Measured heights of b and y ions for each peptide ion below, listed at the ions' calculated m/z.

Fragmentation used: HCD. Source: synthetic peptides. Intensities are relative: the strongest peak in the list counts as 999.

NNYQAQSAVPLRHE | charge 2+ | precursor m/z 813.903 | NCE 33
148.060:41 <y1>
229.093:452 <b2>
285.119:107 <y2>
392.156:331 <b3>
441.220:86 <y3>
520.215:85 <b4>
554.299:45 <y10++>
554.305:45 <y4>
591.252:91 <b5>
618.328:36 <y11++>
651.357:999 <y5>
699.860:60 <y12++>
750.426:176 <y6>
821.463:163 <y7>
908.495:438 <y8>
976.448:30 <b9>
1036.553:322 <y9>
1107.591:492 <y10>
1235.649:215 <y11>
1398.712:29 <y12>

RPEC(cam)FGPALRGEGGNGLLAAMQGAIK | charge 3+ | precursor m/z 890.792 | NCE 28
147.113:999 <y1>
254.161:195 <b2>
260.197:800 <y2>
383.204:254 <b3>
388.255:451 <y4>
516.314:201 <y5>
685.835:396 <b12++>
718.392:279 <y7>
828.389:340 <b16++>
878.480:461 <y18++>
884.931:695 <b17++>
941.473:595 <b18++>
976.992:337 <b19++>
1012.510:894 <b20++>
1206.089:859 <b24++>

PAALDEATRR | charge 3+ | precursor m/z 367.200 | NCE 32
169.097:183 <b2>
175.119:375 <y1>
216.638:10 <y3++>
240.134:82 <b3>
252.156:188 <y4++>
316.677:597 <y5++>
374.191:106 <y6++>
430.733:241 <y7++>
432.268:23 <y3>
466.251:585 <y8++>
468.245:22 <b5>
501.770:999 <y9++>
503.305:52 <y4>
632.347:53 <y5>
747.374:68 <y6>
860.458:20 <y7>

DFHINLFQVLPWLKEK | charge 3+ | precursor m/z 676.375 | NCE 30
147.113:30 <y1>
352.211:5 <y5++>
370.690:15 <b6++>
400.162:97 <b3>
400.737:256 <y6++>
404.250:80 <y3>
444.224:79 <b7++>
457.279:66 <y7++>
508.253:179 <b8++>
513.246:54 <b4>
517.334:84 <y4>
557.788:59 <b9++>
570.842:5 <y9++>
627.289:101 <b5>
644.377:5 <y10++>
700.919:6 <y11++>
703.414:70 <y5>
740.373:321 <b6>
757.940:21 <y12++>
800.466:999 <y6>
814.482:29 <y13++>
883.012:20 <y14++>
887.441:189 <b7>
913.551:170 <y7>
1012.619:119 <y8>
1015.500:320 <b8>
1114.568:221 <b9>
1140.678:33 <y9>
1227.652:37 <b10>

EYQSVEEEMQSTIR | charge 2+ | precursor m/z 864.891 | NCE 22
175.119:52 <y1>
288.203:29 <y2>
293.113:17 <b2>
389.251:47 <y3>
421.172:75 <b3>
476.283:143 <y4>
508.204:39 <b4>
604.341:101 <y5>
607.272:76 <b5>
718.838:150 <y12++>
735.382:113 <y6>
736.315:28 <b6>
800.370:17 <y13++>
864.424:999 <y7>
993.467:178 <y8>
1122.510:506 <y9>
1125.440:20 <b9>
1221.578:90 <y10>
1253.499:30 <b10>
1308.610:158 <y11>
1340.531:15 <b11>
1436.669:8 <y12>

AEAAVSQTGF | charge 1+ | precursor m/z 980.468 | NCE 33
166.086:130 <y1>
201.087:244 <b2>
223.108:127 <y2>
272.124:817 <b3>
324.155:325 <y3>
343.161:999 <b4>
442.230:323 <b5>
529.262:111 <b6>
539.246:83 <y5>
638.314:28 <y6>
657.320:38 <b7>
758.368:54 <b8>

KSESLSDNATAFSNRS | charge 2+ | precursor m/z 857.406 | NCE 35
216.134:140 <b2>
262.151:46 <y2>
345.177:153 <b3>
376.194:127 <y3>
432.209:115 <b4>
463.226:362 <y4>
545.293:129 <b5>
610.294:316 <y5>
632.325:31 <b6>
681.331:330 <y6>
747.352:169 <b7>
782.379:519 <y7>
804.884:32 <b15++>
853.416:365 <y8>
861.395:40 <b8>
932.432:61 <b9>
967.459:875 <y9>
1033.480:33 <b10>
1082.486:463 <y10>
1104.517:42 <b11>
1169.518:999 <y11>
1282.602:262 <y12>
1369.634:232 <y13>
1498.677:106 <y14>
1585.709:109 <y15>

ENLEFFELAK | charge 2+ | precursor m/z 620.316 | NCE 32
147.113:147 <y1>
218.150:267 <y2>
244.093:512 <b2>
331.234:324 <y3>
357.177:96 <b3>
377.710:5 <y6++>
460.277:260 <y4>
486.219:13 <b4>
498.774:8 <y8++>
607.345:496 <y5>
754.413:999 <y6>
780.356:7 <b6>
883.456:604 <y7>
996.540:254 <y8>
1110.583:28 <y9>

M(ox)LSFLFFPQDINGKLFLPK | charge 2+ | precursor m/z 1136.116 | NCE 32
147.113:21 <y1>
244.166:406 <y2>
261.127:383 <b2>
348.159:110 <b3>
357.250:91 <y3>
495.227:134 <b4>
504.318:34 <y4>
608.311:107 <b5>
685.396:106 <y12++>
755.380:125 <b6>
758.930:101 <y13++>
802.519:46 <y7>
1029.646:101 <y9>
1369.784:999 <y12>
1516.852:307 <y13>
1663.921:244 <y14>

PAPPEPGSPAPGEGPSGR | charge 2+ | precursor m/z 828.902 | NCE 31
169.097:50 <b2>
175.119:4 <y1>
232.140:1 <y2>
266.150:13 <b3>
363.203:4 <b4>
416.225:2 <y4>
462.730:3 <y10++>
473.247:32 <y5>
492.245:26 <b5>
506.246:1 <y11++>
583.283:37 <y13++>
589.298:1 <b6>
602.289:2 <y6>
646.320:2 <b7>
647.805:5 <y14++>
696.331:26 <y15++>
733.352:17 <b8>
744.857:999 <y16++>
756.363:33 <y8>
780.376:12 <y17++>
827.401:3 <y9>
830.404:1 <b9>
901.441:3 <b10>
924.453:39 <y10>
1011.485:5 <y11>
1068.507:6 <y12>
1165.560:93 <y13>
1294.602:10 <y14>
1391.655:39 <y15>
1488.708:6 <y16>

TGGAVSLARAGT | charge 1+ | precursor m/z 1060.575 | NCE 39
120.066:16 <y1>
159.076:133 <b2>
216.098:698 <b3>
248.124:16 <y3>
287.135:999 <b4>
386.203:270 <b5>
404.225:99 <y4>
473.235:151 <b6>
475.262:76 <y5>
586.320:73 <b7>
588.346:76 <y6>
657.357:52 <b8>
675.378:46 <y7>
774.447:28 <y8>
813.458:220 <b9>
902.505:36 <y10>
941.516:102 <b11>
959.527:650 <y11>

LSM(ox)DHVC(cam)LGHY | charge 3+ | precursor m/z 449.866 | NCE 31
182.081:488 <y1>
201.123:147 <b2>
300.626:38 <b5++>
319.140:434 <y2>
348.159:23 <b3>
376.162:373 <y3>
443.205:188 <y7++>
489.246:191 <y4>
500.719:159 <y8++>
574.237:214 <y9++>
600.245:91 <b5>
617.753:999 <y10++>
649.276:483 <y5>
699.313:33 <b6>
748.345:248 <y6>
859.344:150 <b7>
885.404:150 <y7>
1000.431:155 <y8>

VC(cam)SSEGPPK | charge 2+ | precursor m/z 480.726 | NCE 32
147.113:44 <y1>
244.166:58 <y2>
260.106:163 <b2>
341.218:191 <y3>
398.240:252 <y4>
431.192:217 <y8++>
527.282:61 <y5>
614.314:162 <y6>
701.346:999 <y7>
861.377:454 <y8>